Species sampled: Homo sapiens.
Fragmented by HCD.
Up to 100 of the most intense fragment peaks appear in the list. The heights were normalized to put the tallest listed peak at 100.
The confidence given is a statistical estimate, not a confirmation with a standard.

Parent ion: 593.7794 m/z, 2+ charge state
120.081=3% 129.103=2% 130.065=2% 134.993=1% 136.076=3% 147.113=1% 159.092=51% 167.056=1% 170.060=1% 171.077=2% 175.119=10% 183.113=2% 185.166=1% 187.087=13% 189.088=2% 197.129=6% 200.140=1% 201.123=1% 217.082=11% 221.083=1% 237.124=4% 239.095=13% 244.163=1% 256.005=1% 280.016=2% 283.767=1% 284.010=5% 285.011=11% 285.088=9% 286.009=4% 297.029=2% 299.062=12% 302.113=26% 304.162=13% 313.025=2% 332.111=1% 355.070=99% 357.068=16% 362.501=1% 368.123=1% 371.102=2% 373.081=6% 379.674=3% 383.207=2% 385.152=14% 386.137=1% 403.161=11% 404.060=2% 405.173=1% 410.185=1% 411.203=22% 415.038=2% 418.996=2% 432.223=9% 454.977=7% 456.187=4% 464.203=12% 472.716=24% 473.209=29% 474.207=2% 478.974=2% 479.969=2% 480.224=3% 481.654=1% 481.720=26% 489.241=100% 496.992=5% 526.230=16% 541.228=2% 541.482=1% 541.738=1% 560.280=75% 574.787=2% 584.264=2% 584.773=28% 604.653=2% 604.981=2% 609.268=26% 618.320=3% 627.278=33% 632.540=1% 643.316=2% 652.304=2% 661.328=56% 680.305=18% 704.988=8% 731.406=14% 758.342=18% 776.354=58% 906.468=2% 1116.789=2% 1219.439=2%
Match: (pyro)-QLWDTAGQER
Chance of being right: 50%
Not ruled out: (pyro)-QIWDTAGQER - 50%
Mass alone cannot separate the I and L versions.
Precursor neutral mass: 1185.544 Da
Ions assigned (best match):
489.24: y4
560.28: y5
776.35: y7
661.33: y6
159.09: imm W
627.28: b5
473.21: y8-NH3²⁺
584.77: precursor-H2O²⁺
302.11: internal-WD
481.72: y8²⁺
609.27: b5-H2O
472.72: y8-H2O²⁺
411.20: b3
680.31: b6-H2O
758.34: y7-H2O
526.23: b4
385.15: internal-WDT-H2O
304.16: y2
217.08: internal-DT
403.16: internal-WDT
175.12: y1
432.22: y3
197.13: a2
379.67: y7-H2O²⁺
189.09: internal-DT-CO
643.32: y6-H2O
383.21: a3